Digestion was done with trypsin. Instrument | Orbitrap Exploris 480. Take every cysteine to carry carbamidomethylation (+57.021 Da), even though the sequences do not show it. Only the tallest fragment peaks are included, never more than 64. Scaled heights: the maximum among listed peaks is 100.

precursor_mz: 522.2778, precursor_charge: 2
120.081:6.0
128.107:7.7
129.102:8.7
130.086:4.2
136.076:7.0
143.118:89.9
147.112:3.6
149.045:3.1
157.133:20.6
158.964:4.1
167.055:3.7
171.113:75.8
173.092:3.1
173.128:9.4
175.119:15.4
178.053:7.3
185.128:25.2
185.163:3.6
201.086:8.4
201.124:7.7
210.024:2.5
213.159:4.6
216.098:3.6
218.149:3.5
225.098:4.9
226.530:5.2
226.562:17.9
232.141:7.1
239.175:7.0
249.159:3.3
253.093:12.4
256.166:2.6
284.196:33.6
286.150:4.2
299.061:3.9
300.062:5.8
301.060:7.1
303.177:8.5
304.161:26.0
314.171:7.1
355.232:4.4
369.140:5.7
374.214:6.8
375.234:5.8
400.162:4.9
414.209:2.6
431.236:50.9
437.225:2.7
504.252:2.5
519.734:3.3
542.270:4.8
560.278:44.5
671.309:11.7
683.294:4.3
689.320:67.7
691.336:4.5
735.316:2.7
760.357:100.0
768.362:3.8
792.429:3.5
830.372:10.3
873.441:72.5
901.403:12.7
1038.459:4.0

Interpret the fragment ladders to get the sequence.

Precursor at m/z 522.2778 and 2+, hence neutral mass 1042.541 Da.

Stepping through the y ions from the C-terminus, beginning from water plus a proton (19.018):
y1 175.119: +156.101 = R
y2 232.141: +57.022 = G
y3 303.177: +71.036 = A
y4 374.214: +71.037 = A
y5 431.236: +57.022 = G
y6 560.278: +129.042 = E
y7 689.320: +129.042 = E
y8 760.357: +71.037 = A
y9 873.441: +113.084 = L/I
Gap from the last y ion to MH+: 170.11 = tentatively A + V, or G + L/I, order unknown

b series, reading in from the N-terminus, initial value a proton (1.007):
b2 171.113: +170.106 = tentatively A + V, or G + L/I, order unknown
b3 284.196: +113.083 = L/I
b4 355.232: +71.036 = A

That gives [170.106 Da]LAEEGAAGR; these steps do not settle the rest. L stands for leucine or isoleucine, which have the same mass.

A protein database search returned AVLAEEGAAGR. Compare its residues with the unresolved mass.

- AV: calculated 170.106, observed 170.106
Total: 1042.541 Da calculated, 1042.541 Da from the precursor.

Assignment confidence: confident
Peak annotations: a2 at 143.118 | LA-CO internal at 157.133 | b2 at 171.113 | AE-CO internal at 173.092 | y1 at 175.119 | LA internal at 185.128 | VL-CO internal at 185.163 | AE internal at 201.086 | VL internal at 213.159 | y2 at 232.141 | b3 at 284.196 | y3-NH3 at 286.150 | y3 at 303.177 | LAE internal at 314.171 | b4 at 355.232 | y4 at 374.214 | y5-NH3 at 414.209 | y5 at 431.236 | y9++ at 437.225 | y6-H2O at 542.270 | y6 at 560.278 | y7-H2O at 671.309 | y7 at 689.320 | y8 at 760.357 | y9 at 873.441
Looks chimeric with: VTSQNHAFTYDER [z=3] - b2 at 201.124 | y2 at 304.161 | y5 at 683.294 | y6 at 830.372 | y7 at 901.403 | y8 at 1038.459